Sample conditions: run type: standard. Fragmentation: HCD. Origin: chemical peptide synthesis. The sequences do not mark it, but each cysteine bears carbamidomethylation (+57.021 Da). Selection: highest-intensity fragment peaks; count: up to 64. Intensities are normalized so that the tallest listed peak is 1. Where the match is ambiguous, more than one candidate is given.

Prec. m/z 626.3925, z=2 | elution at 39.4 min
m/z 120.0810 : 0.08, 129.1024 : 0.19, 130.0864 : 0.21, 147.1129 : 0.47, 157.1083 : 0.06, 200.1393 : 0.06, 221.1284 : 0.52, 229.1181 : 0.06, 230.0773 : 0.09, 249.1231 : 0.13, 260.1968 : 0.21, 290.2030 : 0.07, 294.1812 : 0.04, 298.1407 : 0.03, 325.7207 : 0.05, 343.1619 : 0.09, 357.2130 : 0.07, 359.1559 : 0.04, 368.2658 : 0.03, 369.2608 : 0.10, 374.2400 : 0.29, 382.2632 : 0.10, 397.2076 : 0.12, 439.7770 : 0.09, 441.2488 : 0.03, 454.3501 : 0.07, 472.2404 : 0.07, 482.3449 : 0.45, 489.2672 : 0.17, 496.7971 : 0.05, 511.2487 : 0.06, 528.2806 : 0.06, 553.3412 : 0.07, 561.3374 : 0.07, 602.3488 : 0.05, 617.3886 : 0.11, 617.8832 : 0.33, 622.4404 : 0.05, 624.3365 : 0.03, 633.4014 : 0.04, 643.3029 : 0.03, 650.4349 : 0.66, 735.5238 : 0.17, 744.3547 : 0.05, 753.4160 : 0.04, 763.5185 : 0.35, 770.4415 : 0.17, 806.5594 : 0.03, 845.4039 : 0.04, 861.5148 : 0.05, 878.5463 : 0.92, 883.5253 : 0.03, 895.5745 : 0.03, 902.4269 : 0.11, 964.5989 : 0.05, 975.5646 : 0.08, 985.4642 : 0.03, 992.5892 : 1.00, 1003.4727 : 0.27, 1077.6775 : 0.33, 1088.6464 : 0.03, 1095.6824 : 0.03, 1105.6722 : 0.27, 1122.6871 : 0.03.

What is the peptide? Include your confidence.
- RIVLPAIDNIK (confidence 0.99)

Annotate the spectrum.
129.10  y1-18
130.09  y1-17
147.11  y1
229.12  int. ID
230.08  int. DN
260.20  y2
290.20  b5^2+
325.72  b6^2+
343.16  int. IDN
357.21  y3-17
369.26  b3
374.24  y3
382.26  b7^2+
397.21  int. PAID
439.78  b8^2+
454.35  a4
472.24  y4-17
482.34  b4
489.27  y4
496.80  b9^2+
511.25  int. PAIDN
553.34  b10^2+
602.35  y5
617.39  parent-18^2+
617.88  parent-17^2+
622.44  a6
624.34  int. PAIDNI
650.43  b6
735.52  a7
753.42  y7-17
763.52  b7
770.44  y7
861.51  b8-17
878.55  b8
883.53  y8
964.60  a9
975.56  b9-17
992.59  b9
1077.68  a10
1088.65  b10-17
1095.68  y10
1105.67  b10

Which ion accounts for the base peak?
The ion b9 accounts for m/z 992.5892: the first 9 residues (RIVLPAIDN), charge 1+.

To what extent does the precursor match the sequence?
Calc. m/z 626.3928, error -0.5 ppm.